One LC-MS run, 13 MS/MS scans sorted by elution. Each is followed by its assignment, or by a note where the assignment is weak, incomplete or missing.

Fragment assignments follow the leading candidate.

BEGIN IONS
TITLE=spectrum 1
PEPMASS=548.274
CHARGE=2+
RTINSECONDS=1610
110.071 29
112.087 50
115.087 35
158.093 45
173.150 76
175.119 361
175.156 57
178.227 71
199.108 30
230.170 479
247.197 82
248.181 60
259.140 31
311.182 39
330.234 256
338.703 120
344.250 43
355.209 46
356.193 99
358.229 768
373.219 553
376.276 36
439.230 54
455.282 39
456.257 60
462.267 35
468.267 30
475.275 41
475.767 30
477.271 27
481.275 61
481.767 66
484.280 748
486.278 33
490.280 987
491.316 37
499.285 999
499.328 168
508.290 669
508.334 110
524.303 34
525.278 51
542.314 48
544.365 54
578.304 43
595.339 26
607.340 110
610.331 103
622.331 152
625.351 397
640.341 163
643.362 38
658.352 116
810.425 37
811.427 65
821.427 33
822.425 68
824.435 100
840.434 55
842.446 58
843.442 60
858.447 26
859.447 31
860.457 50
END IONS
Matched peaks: 175.12 y1, 373.22 y3, 358.23 b1, 455.28 b2, 542.31 b3, 158.09 y1-NH3, 259.14 y2-NH3, 355.21 y3-H2O, 356.19 y3-NH3, 456.26 y4-H3PO4, 640.34 y6-H3PO4, 524.30 b3-H2O, 625.35 b4-H3PO4, 330.23 a1, 499.29 p-H3PO4 2+, 199.11 internal-PT, 112.09 imm(R-NH3), 230.17 intact tag
Putative peptide: [TMT6plex]-QPST[Phospho]PTR
Match confidence: very high
Protein: Dual specificity mitogen-activated protein kinase kinase 2 (Map2k2, Q63932) | Organism: Mus musculus

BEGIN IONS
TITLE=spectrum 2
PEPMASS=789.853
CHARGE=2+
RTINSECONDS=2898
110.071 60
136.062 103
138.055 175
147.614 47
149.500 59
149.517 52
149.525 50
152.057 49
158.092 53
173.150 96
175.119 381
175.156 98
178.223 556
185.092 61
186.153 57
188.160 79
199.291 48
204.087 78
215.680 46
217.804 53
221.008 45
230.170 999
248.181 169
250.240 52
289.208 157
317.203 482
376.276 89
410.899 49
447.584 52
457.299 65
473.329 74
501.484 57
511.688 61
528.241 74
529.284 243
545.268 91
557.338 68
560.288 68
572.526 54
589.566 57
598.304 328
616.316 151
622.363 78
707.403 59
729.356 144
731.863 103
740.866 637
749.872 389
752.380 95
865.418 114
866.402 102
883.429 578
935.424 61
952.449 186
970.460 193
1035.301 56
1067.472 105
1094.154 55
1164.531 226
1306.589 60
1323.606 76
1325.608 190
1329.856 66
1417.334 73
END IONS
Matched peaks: 175.12 y1, 545.27 y5, 729.36 y7, 883.43 y9, 317.20 b1, 529.28 b3, 158.09 y1-NH3, 528.24 y5-NH3, 865.42 y9-H2O, 866.40 y9-NH3, 952.45 y10-H3PO4, 1067.47 y11-H3PO4, 1164.53 y12-H3PO4, 598.30 b4-H3PO4, 752.38 b6-H3PO4, 289.21 a1, 740.87 p-H3PO4 2+, 185.09 internal-PS, 230.17 intact tag
Putative peptide: [TMT6plex]-SPDS[Phospho]PGPSPSADR
Match confidence: very high
Protein: BLOC-3 complex member HPS4 (Hps4, Q99KG7) | Organism: Mus musculus

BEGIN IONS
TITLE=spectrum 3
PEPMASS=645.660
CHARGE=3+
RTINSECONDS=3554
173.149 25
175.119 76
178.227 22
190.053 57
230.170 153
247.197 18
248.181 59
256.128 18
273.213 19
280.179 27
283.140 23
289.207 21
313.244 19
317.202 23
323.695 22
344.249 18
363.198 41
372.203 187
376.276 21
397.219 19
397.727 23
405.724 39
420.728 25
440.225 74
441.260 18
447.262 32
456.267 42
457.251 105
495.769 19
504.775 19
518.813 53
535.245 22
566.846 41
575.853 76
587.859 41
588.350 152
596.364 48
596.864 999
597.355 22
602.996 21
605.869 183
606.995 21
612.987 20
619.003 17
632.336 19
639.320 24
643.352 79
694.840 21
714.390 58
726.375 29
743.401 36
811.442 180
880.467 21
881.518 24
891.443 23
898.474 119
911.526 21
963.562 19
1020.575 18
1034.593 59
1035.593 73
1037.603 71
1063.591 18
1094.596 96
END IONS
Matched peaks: 175.12 y1, 457.25 y4, 643.35 y6, 714.39 y7, 811.44 y8, 898.47 y9, 1094.60 y11, 440.23 y4-NH3, 397.22 y8-H2O 2+, 880.47 y9-H2O, 743.40 b5-H3PO4, 372.20 b5-H3PO4 2+, 420.73 b6-H3PO4 2+, 256.13 internal-SPA, 283.14 internal-PGQ, 230.17 intact tag
Putative peptide: [TMT6plex]-RNSSS[Phospho]PVSPASVPGQR
Match confidence: high
Not ruled out: [TMT6plex]-RNSS[Phospho]SPVSPASVPGQR (very low)
Same sequence; the site is what is uncertain.
Protein: Probable E3 ubiquitin-protein ligase IRF2BPL (Irf2bpl, Q8K3X4) | Organism: Mus musculus

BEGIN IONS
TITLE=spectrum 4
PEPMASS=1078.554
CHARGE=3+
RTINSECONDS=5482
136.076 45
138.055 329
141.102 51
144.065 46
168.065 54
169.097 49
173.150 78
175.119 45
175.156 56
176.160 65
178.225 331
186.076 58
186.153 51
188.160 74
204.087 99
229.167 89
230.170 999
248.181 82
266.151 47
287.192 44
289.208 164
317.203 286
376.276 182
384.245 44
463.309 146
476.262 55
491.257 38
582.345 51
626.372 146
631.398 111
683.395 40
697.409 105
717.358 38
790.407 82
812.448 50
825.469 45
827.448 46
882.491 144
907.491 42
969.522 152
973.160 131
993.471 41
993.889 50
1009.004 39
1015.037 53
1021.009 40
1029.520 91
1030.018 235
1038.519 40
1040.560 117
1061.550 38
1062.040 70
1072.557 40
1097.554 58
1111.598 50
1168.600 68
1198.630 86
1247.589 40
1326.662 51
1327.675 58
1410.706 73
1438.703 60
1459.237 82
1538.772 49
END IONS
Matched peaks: 376.28 y1, 463.31 y2, 626.37 y3, 697.41 y4, 825.47 y6, 882.49 y7, 969.52 y8, 1040.56 y9, 1111.60 y10, 1198.63 y11, 1327.68 y12, 907.49 y14 2+, 1015.04 y16 2+, 1168.60 y19 2+, 1326.66 y23 2+, 1410.71 y25 2+, 1459.24 y26 2+, 973.16 y26 3+, 317.20 b1, 582.35 b4, 683.40 b5, 827.45 b7, 1061.55 b9, 1062.04 b17 2+, 1097.55 b18 2+, 476.26 y8-H2O 2+, 1438.70 y13-H2O, 289.21 a1, 1072.56 p-H2O 3+, 141.10 internal-PA-CO, 169.10 internal-PA, 266.15 internal-PPA, 136.08 imm(Y), 230.17 intact tag
Putative peptide: [TMT6plex]-SPPATGSAYGSSQK[TMT6plex]EESAASGGAAYSK[TMT6plex]
Match confidence: very high
Protein: Thyroid hormone receptor-associated protein 3 (Thrap3, Q569Z6) | Organism: Mus musculus

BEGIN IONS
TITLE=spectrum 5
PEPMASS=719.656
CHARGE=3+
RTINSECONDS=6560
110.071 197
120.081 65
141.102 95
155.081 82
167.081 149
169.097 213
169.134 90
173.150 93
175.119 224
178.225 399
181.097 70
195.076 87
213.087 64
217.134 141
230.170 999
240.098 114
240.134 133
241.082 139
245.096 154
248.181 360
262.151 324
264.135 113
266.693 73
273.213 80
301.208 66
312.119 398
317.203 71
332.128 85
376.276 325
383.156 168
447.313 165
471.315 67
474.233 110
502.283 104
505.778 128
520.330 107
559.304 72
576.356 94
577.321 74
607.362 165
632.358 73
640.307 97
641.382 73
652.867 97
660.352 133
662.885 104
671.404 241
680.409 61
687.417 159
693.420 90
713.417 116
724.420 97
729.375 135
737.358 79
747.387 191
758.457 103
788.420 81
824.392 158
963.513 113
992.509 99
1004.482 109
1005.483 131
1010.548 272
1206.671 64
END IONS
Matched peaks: 175.12 y1, 262.15 y2, 474.23 y4, 502.28 b3, 559.30 b4, 660.35 b5, 747.39 b6, 640.31 y6-H3PO4, 737.36 y7-H3PO4, 824.39 y8-H3PO4, 729.38 b6-H2O, 632.36 a5, 120.08 imm(F), 230.17 intact tag
Putative peptide: [TMT6plex]-GSQGTSPFPM[Oxidation]SPPS[Phospho]PDSR
Match confidence: high
Not ruled out: [TMT6plex]-GSQGTSPFPM[Oxidation]S[Phospho]PPSPDSR (very low)
Same sequence; the site is what is uncertain.
Protein: Liprin-beta-1 (Ppfibp1, Q8C8U0) | Organism: Mus musculus

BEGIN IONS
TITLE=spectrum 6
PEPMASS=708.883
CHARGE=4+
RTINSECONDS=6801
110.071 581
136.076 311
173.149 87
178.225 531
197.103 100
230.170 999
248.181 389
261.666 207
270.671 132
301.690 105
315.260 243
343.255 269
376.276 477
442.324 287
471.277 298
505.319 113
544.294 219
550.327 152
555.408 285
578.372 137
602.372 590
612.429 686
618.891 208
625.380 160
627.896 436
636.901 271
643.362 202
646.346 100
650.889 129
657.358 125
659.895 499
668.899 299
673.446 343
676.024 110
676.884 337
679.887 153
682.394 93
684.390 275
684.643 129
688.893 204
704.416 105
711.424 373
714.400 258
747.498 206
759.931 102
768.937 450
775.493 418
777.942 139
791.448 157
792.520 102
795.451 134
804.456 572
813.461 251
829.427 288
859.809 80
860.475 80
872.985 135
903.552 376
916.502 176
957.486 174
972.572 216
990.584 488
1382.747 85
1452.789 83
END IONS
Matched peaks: 376.28 y1, 578.37 y3, 343.26 b1, 442.32 b2, 555.41 b3, 612.43 b4, 775.49 b5, 903.55 b6, 990.58 b7, 657.36 b10 2+, 704.42 y5-H3PO4, 791.45 y6-H3PO4, 625.38 y8-H3PO4 2+, 711.42 y10-H3PO4 2+, 768.94 y11-H3PO4 2+, 804.46 y12-H3PO4 2+, 872.99 y13-H3PO4 2+, 916.50 y14-H3PO4 2+, 972.57 b7-H2O, 315.26 a1, 747.50 a5, 684.39 p-H3PO4 4+, 110.07 imm(H), 136.08 imm(Y), 230.17 intact tag, 684.64 p-H3PO4 4+ isotope
Putative peptide: [TMT6plex]-IVIGYQSHADTATK[TMT6plex]SGS[Phospho]TTK[TMT6plex]
Match confidence: moderate
Not ruled out: [TMT6plex]-IVIGYQSHADTATK[TMT6plex]S[Phospho]GSTTK[TMT6plex] (very low)
Same sequence; the site is what is uncertain.
Protein: Eukaryotic translation initiation factor 4E (Eif4e, P63073) | Organism: Mus musculus

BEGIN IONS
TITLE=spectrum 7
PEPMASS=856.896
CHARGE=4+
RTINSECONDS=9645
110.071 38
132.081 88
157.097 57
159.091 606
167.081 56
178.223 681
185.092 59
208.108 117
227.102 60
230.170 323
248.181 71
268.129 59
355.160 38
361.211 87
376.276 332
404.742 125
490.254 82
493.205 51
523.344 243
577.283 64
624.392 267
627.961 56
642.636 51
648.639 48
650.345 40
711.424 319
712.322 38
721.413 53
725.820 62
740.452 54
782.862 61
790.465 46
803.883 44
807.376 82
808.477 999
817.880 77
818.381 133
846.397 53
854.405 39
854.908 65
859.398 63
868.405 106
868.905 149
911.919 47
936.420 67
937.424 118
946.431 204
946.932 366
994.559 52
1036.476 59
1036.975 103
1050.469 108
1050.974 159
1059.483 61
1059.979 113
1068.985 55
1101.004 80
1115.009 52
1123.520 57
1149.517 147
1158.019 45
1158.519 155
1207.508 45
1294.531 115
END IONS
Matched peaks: 376.28 y1, 523.34 y2, 624.39 y3, 711.42 y4, 808.48 y5, 404.74 y5 2+, 994.56 y6, 361.21 b1, 490.25 b2, 577.28 b3, 807.38 b5, 936.42 b6, 1050.47 b7, 1294.53 b9, 725.82 b10 2+, 817.88 b12 2+, 868.41 b13 2+, 911.92 b14 2+, 790.47 y5-H2O, 859.40 b13-H2O 2+, 946.43 b15-H3PO4 2+, 1059.48 b17-H3PO4 2+, 1207.51 b19-NH3 2+, 157.10 internal-PS-CO, 167.08 internal-PS-H2O, 185.09 internal-PS, 227.10 internal-PE, 355.16 internal-PEQ, 159.09 imm(W), 230.17 intact tag, 818.38 b12 2+ isotope, 868.91 b13 2+ isotope, 946.93 b15-H3PO4 2+ isotope, 1059.98 b17-H3PO4 2+ isotope
Putative peptide: [TMT6plex]-MESTEENEDRLATSS[Phospho]PEQSWPSTFK[TMT6plex]
Match confidence: high
Protein: Protein PML (Pml, Q60953) | Organism: Mus musculus

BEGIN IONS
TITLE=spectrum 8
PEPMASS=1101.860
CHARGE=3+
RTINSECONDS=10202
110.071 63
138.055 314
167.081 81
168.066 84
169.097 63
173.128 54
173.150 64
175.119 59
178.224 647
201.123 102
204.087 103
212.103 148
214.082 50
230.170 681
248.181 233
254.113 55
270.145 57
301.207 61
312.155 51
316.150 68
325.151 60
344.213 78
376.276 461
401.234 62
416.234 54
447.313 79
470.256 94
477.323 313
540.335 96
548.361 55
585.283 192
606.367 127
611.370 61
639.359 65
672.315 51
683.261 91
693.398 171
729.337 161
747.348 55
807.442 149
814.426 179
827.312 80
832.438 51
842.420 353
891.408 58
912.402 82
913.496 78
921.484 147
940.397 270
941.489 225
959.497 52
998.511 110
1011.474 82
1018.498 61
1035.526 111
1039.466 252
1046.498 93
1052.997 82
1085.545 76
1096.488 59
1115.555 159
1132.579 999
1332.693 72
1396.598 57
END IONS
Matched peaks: 376.28 y1, 477.32 y2, 606.37 y3, 693.40 y4, 807.44 y5, 921.48 y6, 1035.53 y7, 1132.58 y8, 1332.69 y10, 344.21 b1, 401.23 b2, 683.26 b4, 827.31 b6, 940.40 b7, 1039.47 b8, 1096.49 b9, 1018.50 y7-NH3, 1115.56 y8-NH3, 470.26 b3-H3PO4, 585.28 b4-H3PO4, 672.32 b5-H3PO4, 729.34 b6-H3PO4, 842.42 b7-H3PO4, 941.49 b8-H3PO4, 998.51 b9-H3PO4, 1085.55 b10-H3PO4, 1396.60 b13-H2O, 912.40 a7, 1011.47 a8, 173.13 internal-SI-CO, 201.12 internal-SI, 212.10 internal-PN, 316.15 internal-ISD, 230.17 intact tag
Putative peptide: [TMT6plex]-NGS[Phospho]DSGLVGSGSSISDLESLPNNNSETK[TMT6plex]
Match confidence: high
Protein: Interferon gamma receptor 1 (Ifngr1, P15261) | Organism: Mus musculus

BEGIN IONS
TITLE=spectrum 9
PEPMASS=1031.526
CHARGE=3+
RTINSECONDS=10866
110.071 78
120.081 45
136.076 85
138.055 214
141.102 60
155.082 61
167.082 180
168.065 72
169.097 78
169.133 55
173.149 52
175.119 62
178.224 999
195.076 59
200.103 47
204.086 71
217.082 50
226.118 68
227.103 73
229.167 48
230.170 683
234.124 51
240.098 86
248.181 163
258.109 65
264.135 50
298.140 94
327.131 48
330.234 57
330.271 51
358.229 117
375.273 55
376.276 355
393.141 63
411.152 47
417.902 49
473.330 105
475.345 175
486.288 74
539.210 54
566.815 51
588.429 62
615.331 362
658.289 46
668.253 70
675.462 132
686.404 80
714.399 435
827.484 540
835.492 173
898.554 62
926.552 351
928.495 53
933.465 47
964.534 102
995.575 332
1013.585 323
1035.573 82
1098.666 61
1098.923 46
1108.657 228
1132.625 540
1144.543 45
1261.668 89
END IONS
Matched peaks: 376.28 y1, 475.35 y2, 588.43 y3, 675.46 y4, 835.49 y5, 964.53 y6, 1035.57 y7, 1132.63 y8, 566.82 y8 2+, 1261.67 y9, 358.23 b1, 486.29 b2, 615.33 b3, 714.40 b4, 827.48 b5, 926.55 b6, 1013.59 b7, 995.58 b7-H2O, 1108.66 b8-H2O, 330.23 a1, 686.40 a4, 898.55 a6, 141.10 internal-PA-CO, 169.10 internal-PA, 217.08 internal-SE, 227.10 internal-EP, 240.10 internal-QE-H2O, 258.11 internal-QE, 298.14 internal-EPA, 658.29 internal-PAEC[Carbamidomethyl]SL, 230.17 intact tag
Putative peptide: [TMT6plex]-QQEVLVSLPS[Phospho]PSEQEPAEC[Carbamidomethyl]SLVK[TMT6plex]
Match confidence: high
Not ruled out: [TMT6plex]-QQEVLVSLPSPS[Phospho]EQEPAEC[Carbamidomethyl]SLVK[TMT6plex] (very low)
Same sequence; the site is what is uncertain.
Protein: Rho guanine nucleotide exchange factor 40 (Arhgef40, Q3UPH7) | Organism: Mus musculus

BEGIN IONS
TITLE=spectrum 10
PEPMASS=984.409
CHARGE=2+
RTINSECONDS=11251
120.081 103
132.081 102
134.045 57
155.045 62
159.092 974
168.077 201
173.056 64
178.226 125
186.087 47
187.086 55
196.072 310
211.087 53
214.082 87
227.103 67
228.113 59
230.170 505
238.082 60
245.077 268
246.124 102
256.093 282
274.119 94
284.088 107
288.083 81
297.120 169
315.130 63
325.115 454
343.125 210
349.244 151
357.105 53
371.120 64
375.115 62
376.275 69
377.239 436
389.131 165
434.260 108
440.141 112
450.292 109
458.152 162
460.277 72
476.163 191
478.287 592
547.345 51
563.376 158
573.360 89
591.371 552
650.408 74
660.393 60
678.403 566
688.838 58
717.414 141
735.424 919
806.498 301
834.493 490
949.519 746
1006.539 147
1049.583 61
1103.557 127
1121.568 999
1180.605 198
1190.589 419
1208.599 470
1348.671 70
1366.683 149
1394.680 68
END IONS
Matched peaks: 134.05 y1, 377.24 b1, 478.29 b2, 591.37 b3, 678.40 b4, 735.42 b5, 834.49 b6, 949.52 b7, 1006.54 b8, 1121.57 b9, 1208.60 b10, 1394.68 b11, 245.08 y2-H2O, 389.13 y4-H3PO4, 476.16 y5-H3PO4, 460.28 b2-H2O, 573.36 b3-H2O, 660.39 b4-H2O, 717.41 b5-H2O, 1103.56 b9-H2O, 1190.59 b10-H2O, 349.24 a1, 450.29 a2, 563.38 a3, 650.41 a4, 806.50 a6, 1180.61 a10, 1366.68 a11, 173.06 internal-DG, 246.12 internal-SW-CO, 274.12 internal-SW, 288.08 internal-DGD, 375.12 internal-DGDS, 120.08 imm(F), 159.09 imm(W), 230.17 intact tag
Putative peptide: [TMT6plex]-FTLSGVDGDSWSS[Phospho]GED
Match confidence: moderate
Not ruled out: [TMT6plex]-FTLSGVDGDSWS[Phospho]SGED (very low)
Same sequence; the site is what is uncertain.
Protein: Nestin (Nes, Q6P5H2) | Organism: Mus musculus

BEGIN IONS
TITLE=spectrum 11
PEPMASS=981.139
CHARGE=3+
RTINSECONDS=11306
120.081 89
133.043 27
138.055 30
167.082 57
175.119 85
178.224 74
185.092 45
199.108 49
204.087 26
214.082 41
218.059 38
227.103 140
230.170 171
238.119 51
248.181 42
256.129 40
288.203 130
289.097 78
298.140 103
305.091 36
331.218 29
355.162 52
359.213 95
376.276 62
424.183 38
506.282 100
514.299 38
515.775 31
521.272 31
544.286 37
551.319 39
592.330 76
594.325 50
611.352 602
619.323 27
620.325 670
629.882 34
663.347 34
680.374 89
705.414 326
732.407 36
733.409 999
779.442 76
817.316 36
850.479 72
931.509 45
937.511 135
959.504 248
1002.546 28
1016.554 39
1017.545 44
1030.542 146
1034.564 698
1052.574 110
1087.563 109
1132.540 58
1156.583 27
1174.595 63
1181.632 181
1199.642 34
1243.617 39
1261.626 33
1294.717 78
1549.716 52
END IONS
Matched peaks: 175.12 y1, 288.20 y2, 514.30 y4, 611.35 y5, 1132.54 y10, 359.21 b1, 506.28 b2, 620.33 b3, 733.41 b4, 959.50 b6, 1030.54 b7, 1087.56 b8, 1174.60 b9, 1261.63 b10, 1549.72 b13, 594.33 y5-NH3, 680.37 y6-H3PO4, 779.44 y7-H3PO4, 850.48 y8-H3PO4, 937.51 y9-H3PO4, 1034.56 y10-H3PO4, 1181.63 y11-H3PO4, 1294.72 y12-H3PO4, 1156.58 b9-H2O, 1243.62 b10-H2O, 331.22 a1, 592.33 a3, 705.41 a4, 931.51 a6, 1002.55 a7, 167.08 internal-PS-H2O, 185.09 internal-PS, 199.11 internal-PE-CO, 218.06 internal-C[Carbamidomethyl]G, 227.10 internal-PE, 238.12 internal-PSA-H2O, 256.13 internal-PSA, 289.10 internal-C[Carbamidomethyl]GA, 298.14 internal-PEA, 305.09 internal-SC[Carbamidomethyl]G, 355.16 internal-PEAG, 120.08 imm(F), 133.04 imm(C(cam)), 230.17 intact tag
Putative peptide: [TMT6plex]-EFNIPEAGSSC[Carbamidomethyl]GALFPSAVS[Phospho]PPELR
Match confidence: very high
Protein: Transient receptor potential cation channel subfamily M member 7 (Trpm7, Q923J1) | Organism: Mus musculus

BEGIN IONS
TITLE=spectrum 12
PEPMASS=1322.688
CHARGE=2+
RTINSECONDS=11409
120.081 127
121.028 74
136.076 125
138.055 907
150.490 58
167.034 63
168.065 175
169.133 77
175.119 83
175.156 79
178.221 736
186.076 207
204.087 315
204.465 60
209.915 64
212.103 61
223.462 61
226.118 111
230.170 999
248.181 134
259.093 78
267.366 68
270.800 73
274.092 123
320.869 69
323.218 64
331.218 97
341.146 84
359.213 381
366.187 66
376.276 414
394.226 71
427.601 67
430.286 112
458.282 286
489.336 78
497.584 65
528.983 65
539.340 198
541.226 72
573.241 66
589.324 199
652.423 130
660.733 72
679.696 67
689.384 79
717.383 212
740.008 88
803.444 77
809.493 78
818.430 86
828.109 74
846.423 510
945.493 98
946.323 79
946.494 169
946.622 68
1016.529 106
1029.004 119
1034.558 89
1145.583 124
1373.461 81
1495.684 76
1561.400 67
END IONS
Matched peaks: 376.28 y1, 539.34 y2, 652.42 y3, 359.21 b1, 458.28 b2, 589.32 b3, 717.38 b4, 846.42 b5, 945.49 b6, 1016.53 b7, 331.22 a1, 430.29 a2, 689.38 a4, 818.43 a5, 120.08 imm(F), 136.08 imm(Y), 230.17 intact tag
Putative peptide: [TMT6plex]-EVMQEVAQLSQFDEELYK[TMT6plex]
Match confidence: very high
Protein: Serine--tRNA ligase, cytoplasmic (Sars1, P26638) | Organism: Mus musculus

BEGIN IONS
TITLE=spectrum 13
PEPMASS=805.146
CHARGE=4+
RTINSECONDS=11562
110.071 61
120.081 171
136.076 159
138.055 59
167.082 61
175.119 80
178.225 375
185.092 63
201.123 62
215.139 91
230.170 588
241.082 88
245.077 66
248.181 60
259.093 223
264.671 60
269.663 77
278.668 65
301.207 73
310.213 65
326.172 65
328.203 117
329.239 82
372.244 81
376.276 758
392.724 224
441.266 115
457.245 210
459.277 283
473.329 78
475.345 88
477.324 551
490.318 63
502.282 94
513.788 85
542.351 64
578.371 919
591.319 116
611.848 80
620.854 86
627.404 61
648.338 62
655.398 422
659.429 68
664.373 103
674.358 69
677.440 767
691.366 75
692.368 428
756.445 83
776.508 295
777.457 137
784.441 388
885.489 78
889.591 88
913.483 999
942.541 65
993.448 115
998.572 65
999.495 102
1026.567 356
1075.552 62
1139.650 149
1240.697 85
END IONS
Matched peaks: 376.28 y1, 477.32 y2, 578.37 y3, 677.44 y4, 776.51 y5, 889.59 y6, 301.21 b1, 372.24 b2, 459.28 b3, 655.40 b5, 784.44 b6, 913.48 b7, 1026.57 b8, 1139.65 b9, 1240.70 b10, 659.43 y4-H2O, 441.27 b3-H2O, 627.40 a5, 756.45 a6, 885.49 a7, 998.57 a8, 167.08 internal-SP-H2O, 185.09 internal-SP, 201.12 internal-VT, 215.14 internal-LT, 241.08 internal-EE-H2O, 245.08 internal-ED, 259.09 internal-EE, 326.17 internal-PVE, 230.17 intact tag
Putative peptide: [TMT6plex]-AASPVEELLTMEDEGNS[Phospho]DMLVVTTK[TMT6plex]
Match confidence: very high
Protein: Tax1-binding protein 1 homolog (Tax1bp1, Q3UKC1) | Organism: Mus musculus

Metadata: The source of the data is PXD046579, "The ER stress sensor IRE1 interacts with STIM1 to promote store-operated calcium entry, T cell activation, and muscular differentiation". Sample: Mus musculus. Phosphoproteomic comparison of IRE1 knockout mouse embryonic fibroblasts with knockout cells re-expressing HA-tagged IRE1, grown in 25 mM glucose medium. Biological replicates of both genotypes were TMT-labelled, pooled and analysed in a single multiplexed run after phosphopeptide enrichment. Recorded for this sample: strain: mouse embryonic fibroblasts; material: cells; medium: 25 mM glucose medium; extract: Fe-NTA phosphopeptide enrichment; mixed genotypes: IRE1 knockout and IRE1 knockout with IRE1-HA re-expression. Proteins were cut into peptides with trypsin. Run on Orbitrap Fusion Lumos, fragmented with HCD.